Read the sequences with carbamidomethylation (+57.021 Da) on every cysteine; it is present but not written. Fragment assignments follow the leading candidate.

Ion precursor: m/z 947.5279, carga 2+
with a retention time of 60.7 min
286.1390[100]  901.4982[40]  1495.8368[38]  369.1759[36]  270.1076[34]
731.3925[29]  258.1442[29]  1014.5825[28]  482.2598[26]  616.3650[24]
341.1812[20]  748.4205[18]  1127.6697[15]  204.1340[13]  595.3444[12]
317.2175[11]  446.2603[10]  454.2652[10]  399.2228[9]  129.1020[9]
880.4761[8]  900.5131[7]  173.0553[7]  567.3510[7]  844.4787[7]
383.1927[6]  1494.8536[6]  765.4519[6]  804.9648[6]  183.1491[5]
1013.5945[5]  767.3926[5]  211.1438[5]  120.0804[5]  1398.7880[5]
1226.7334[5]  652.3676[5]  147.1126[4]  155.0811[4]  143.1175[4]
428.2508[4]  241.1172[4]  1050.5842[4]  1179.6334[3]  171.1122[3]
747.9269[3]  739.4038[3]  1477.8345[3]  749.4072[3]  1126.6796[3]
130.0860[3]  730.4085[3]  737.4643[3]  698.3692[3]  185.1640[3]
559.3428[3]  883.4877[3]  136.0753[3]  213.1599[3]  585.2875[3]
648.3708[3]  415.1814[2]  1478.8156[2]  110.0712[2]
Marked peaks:
- 129.1020: y1-18
- 130.0860: y1-17
- 143.1175: internal GL-28
- 147.1126: y1
- 155.0811: internal PG
- 171.1122: internal GL
- 173.0553: b2
- 183.1491: internal LP-28
- 185.1640: internal VI-28
- 204.1340: y2
- 211.1438: internal LP
- 213.1599: internal VI
- 258.1442: a3
- 270.1076: internal PGD
- 286.1390: b3
- 317.2175: y3
- 369.1759: internal PGDV
- 383.1927: internal LPGD
- 399.2228: b4
- 415.1814: internal N(+0.98)GIE
- 428.2508: y4-18
- 446.2603: y4
- 482.2598: internal PGDVI
- 559.3428: y5
- 595.3444: internal PGDVIL
- 616.3650: y6
- 731.3925: y7
- 748.4205: y15^2+
- 767.3926: b8
- 804.9648: y16^2+
- 844.4787: y8
- 880.4761: b9
- 883.4877: y9-18
- 901.4982: y9
- 1014.5825: y10
- 1050.5842: b11
- 1127.6697: y11
- 1226.7334: y12
- 1398.7880: y14
- 1477.8345: y15-18
- 1478.8156: y15-17
- 1495.8368: y15
Assignment: DGLLPGDVILGLN(+0.98)GIELGK
ID confidence: 99%
Elemental formula: C85H144N20O28; Theoretical neutral mass: 1893.0459 Da; Backbone bonds with an ion: 16 of 18; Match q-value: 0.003; Precursor neutral mass: 1893.041 Da

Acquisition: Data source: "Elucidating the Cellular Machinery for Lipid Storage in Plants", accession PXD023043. Sample organism: Nicotiana benthamiana. Conditions of this sample: material: leaf GFP affinity capture eluate; extract: GFP-Trap pull-down, in-gel trypsin digest. The digestion used trypsin. The instrument in this experiment was Q Exactive.